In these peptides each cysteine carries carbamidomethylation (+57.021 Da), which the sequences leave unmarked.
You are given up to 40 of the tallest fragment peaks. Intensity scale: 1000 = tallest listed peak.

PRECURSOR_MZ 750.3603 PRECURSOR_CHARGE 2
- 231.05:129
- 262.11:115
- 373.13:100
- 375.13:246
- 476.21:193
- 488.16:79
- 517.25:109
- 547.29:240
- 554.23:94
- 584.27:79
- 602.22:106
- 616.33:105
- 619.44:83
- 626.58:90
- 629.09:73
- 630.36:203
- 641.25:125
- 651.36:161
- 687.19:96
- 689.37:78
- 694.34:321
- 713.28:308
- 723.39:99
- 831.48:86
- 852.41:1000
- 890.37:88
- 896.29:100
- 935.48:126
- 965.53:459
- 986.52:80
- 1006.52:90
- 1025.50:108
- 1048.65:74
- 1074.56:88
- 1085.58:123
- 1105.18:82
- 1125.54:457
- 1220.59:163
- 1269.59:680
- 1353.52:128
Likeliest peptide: TEGSCLTGFATIDK - 99%
Theoretical neutral mass: 1498.6974 Da; Cleavages seen: 9 of 13; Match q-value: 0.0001; Protein: Uncharacterized protein (CGC20_35470, A0A3Q8IHB3)
Labelled peaks: 262.11 y2+, 476.21 y4+, 547.29 y5+, 694.34 y6+, 852.41 y8+, 965.53 y9+, 1125.54 y10+, 1269.59 y12+, 231.05 b2+, 1353.52 b13+, 554.23 y10-H2O++, 517.25 b5-H2O+, 630.36 b6-H2O+, 1220.59 b12-H2O+, 375.13 b4+ or y3+

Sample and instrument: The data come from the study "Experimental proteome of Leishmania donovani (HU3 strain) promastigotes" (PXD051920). The sample was prepared from Leishmania donovani. The sample: strain: HU3; material: promastigote cells; time: mid-logarithmic growth phase; medium: RPMI with 10% fetal bovine serum and hemin. The protein sample was treated with trypsin for digestion. These spectra were measured on LTQ Orbitrap Velos. Fragment masses are of low resolution, good to about 0.5 m/z.